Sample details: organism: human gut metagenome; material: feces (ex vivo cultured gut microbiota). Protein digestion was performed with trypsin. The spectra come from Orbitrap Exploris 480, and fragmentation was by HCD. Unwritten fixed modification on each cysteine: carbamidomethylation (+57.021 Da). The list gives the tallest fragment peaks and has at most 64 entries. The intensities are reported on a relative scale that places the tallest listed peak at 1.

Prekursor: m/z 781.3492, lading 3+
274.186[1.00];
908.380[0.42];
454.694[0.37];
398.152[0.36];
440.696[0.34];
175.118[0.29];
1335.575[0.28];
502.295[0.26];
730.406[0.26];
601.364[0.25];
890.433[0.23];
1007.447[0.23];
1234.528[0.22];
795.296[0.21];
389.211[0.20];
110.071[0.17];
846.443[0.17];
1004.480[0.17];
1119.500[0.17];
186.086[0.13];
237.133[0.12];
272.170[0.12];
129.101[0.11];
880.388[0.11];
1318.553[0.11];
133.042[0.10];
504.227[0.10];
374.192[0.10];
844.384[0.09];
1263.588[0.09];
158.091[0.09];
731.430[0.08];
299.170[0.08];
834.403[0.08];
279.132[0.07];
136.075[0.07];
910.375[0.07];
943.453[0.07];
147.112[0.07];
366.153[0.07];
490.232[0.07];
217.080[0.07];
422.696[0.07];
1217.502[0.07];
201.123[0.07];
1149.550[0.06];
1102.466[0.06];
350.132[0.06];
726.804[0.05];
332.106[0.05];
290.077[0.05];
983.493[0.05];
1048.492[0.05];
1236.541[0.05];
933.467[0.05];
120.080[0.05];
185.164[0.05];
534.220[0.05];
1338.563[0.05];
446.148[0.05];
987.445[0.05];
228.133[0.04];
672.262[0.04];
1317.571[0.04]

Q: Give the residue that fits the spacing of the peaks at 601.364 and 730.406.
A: Delta = 129.042; match: glutamate (E) (residue mass 129.043).

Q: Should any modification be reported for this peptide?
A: Reportable modification: yes; oxidation on M5.

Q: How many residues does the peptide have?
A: It has 20 residues.

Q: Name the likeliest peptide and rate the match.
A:
1. VHHCM[Oxidation]GGLVTDDNCEVLDVR	confident

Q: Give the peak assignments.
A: 110.071 = immonium H, 133.042 = immonium C(cam), 158.091 = y_1-17, 175.118 = y_1, 201.123 = VT internal, 217.080 = TD internal, 228.133 = GGL internal, 237.133 = b_2, 274.186 = y_2, 290.077 = CE internal, 332.106 = TDD internal, 374.192 = b_3, 389.211 = y_3, 398.152 = b_7^2+, 446.148 = TDDN internal, 454.694 = b_8^2+, 502.295 = y_4, 504.227 = b_9^2+, 534.220 = b_4, 601.364 = y_5, 726.804 = b_13^2+, 730.406 = y_6, 795.296 = b_7, 844.384 = b_8-64, 880.388 = a_8, 890.433 = y_7, 908.380 = b_8, 943.453 = b_9-64, 987.445 = y_8-17, 1004.480 = y_8, 1007.447 = b_9, 1102.466 = y_9-17, 1119.500 = y_9, 1217.502 = y_10-17, 1234.528 = y_10, 1317.571 = y_11-18, 1318.553 = y_11-17, 1335.575 = y_11

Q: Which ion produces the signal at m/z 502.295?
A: m/z 502.295 is labelled y_4, which refers to the last 4 residues (LDVR), charge 1+.

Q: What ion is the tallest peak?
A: What appears at m/z 274.186 is y_2, namely the last 2 residues (VR), charge 1+.